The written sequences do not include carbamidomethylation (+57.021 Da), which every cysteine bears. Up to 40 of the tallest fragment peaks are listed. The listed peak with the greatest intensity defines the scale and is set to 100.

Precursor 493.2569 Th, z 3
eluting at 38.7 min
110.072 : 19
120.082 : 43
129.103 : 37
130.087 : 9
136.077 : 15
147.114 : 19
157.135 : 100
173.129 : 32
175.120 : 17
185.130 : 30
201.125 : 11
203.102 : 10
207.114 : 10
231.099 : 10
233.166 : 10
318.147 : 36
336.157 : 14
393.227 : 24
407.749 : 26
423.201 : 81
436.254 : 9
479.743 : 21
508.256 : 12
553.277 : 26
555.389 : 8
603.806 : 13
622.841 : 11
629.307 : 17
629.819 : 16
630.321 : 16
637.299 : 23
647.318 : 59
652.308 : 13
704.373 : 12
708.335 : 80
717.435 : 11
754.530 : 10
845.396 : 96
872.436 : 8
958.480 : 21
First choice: ALSTFIHAEDFAR
Chance of being right: 0.99
Modifications: none
Elemental formula: C67H100N18O20
Monoisotopic mass: 1476.7361 Da
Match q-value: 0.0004
Residues whose order the peaks leave open: A1-L2, F11-A12
Labelled peaks:
ion	m/z
immonium H	110.07
immonium F	120.08
a2+	157.14
internal LS-CO	173.13
y1+	175.12
b2+	185.13
internal LS	201.13
internal STF-H2O	318.15
internal STF	336.16
y3+	393.23
y7++	423.20
y8++	479.74
y4+	508.26
y9++	553.28
y10++	603.81
y5+	637.30
y11++	647.32
y6+	708.34
y7+	845.40
y8+	958.48

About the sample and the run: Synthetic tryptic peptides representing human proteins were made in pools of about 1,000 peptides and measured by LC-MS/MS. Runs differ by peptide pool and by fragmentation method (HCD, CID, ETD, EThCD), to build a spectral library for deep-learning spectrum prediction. Sample conditions: run type: standard; material: synthetic tryptic peptide pool. How were the spectra acquired? On Orbitrap Fusion ETD, using HCD. The sample consists of synthetic peptides.